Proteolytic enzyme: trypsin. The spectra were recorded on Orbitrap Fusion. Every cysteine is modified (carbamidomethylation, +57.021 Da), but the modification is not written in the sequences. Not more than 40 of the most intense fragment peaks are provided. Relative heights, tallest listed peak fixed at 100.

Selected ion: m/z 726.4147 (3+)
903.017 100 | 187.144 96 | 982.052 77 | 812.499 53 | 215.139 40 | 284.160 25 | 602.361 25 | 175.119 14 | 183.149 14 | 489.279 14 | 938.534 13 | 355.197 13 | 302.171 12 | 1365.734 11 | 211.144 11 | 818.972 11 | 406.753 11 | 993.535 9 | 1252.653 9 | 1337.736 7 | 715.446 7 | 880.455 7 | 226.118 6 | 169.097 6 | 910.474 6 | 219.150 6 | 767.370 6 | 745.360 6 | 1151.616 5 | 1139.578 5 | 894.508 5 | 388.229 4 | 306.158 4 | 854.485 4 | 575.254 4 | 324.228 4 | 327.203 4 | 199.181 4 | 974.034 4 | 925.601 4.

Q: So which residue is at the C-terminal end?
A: Arginine (R)

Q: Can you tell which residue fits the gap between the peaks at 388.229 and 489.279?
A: The gap comes to 101.050. The residue that fits is threonine (T), residue mass 101.048.

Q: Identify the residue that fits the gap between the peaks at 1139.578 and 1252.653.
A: Difference 113.075, in line with leucine or isoleucine (L/I) (residue mass 113.084).

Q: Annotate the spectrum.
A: 175.119 is y1 +R, 388.229 is y4 +AAA, 489.279 is y5 +T, 602.361 is y6 +L, 715.446 is y7 +I, 812.499 is y8 +P, 406.753 is y8 2+, 818.972 is y15 2+, 854.485 is y16 2+ +A, 903.017 is y17 2+ +P, 938.534 is y18 2+ +A, 982.052 is y19 2+ +S, 215.139 is b2 +TL, 302.171 is b3 +S, 1139.578 is b11, 1252.653 is b12 +L, 1365.734 is b13 +L, 894.508 is y17-NH3 2+, 284.160 is b3-H2O, 355.197 is b4-H2O, 187.144 is a2, 1337.736 is a13, 169.097 is internal AP, 183.149 is internal LP-CO, 211.144 is internal LP, 324.228 is internal LLP

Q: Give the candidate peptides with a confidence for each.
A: TLSAPAPSREELLPILTAAAR - confident, 99%

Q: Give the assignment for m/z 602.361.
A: For m/z 602.361, the assignment is y6: the last 6 residues (LTAAAR), charge 1+.

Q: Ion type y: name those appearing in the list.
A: y1, y4, y5, y6, y7, y8, y15, y16, y17, y18 and y19.

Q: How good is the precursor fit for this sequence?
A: By calculation the m/z is 726.4145, which means an error of +0.3 ppm.

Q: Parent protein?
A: Putative NAD(P)H nitroreductase (SPO0935, Q5LUW7, Ruegeria pomeroyi), residues 22 to 42.